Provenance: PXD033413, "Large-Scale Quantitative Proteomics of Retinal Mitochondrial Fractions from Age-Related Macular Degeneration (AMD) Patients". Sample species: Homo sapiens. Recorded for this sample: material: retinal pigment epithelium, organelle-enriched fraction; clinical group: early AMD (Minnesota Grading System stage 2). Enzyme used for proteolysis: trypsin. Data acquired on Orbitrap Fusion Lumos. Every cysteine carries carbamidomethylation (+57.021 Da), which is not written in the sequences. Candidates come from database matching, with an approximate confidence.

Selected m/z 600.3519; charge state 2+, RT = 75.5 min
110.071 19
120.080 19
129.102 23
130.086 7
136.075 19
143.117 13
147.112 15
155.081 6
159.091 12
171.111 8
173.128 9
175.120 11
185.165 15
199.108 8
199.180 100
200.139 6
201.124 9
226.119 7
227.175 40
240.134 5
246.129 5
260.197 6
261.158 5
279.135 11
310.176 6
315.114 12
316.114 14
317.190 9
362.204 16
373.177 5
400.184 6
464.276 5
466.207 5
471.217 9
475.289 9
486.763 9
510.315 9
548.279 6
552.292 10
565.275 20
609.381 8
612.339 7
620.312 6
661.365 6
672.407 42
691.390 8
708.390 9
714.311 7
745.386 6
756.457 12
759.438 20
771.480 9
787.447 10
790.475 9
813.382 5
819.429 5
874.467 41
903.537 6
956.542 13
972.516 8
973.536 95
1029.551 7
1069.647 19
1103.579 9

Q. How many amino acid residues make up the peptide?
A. Length: 11 residues.

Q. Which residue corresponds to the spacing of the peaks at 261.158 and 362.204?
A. The difference is 101.046, which corresponds to threonine (T), residue mass 101.048.

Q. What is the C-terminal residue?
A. Lysine, symbol K.

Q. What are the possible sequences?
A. LIVDGNLLTNK (prob. 99%)

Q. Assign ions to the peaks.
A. 147.112 -> y1; 261.158 -> y2; 362.204 -> y3; 475.289 -> y4; 759.438 -> y7; 874.467 -> y8; 973.536 -> y9; 227.175 -> b2; 612.339 -> b6; 129.102 -> y1-H2O; 130.086 -> y1-NH3; 708.390 -> b7-NH3; 199.180 -> a2; 400.184 -> internal DGNL

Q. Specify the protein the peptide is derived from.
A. Leucine-rich repeat transmembrane protein FLRT2 (FLRT2, O43155), residues 209 to 219.

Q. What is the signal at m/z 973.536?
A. What appears at m/z 973.536 is y9, namely the last 9 residues (VDGNLLTNK), charge 1+.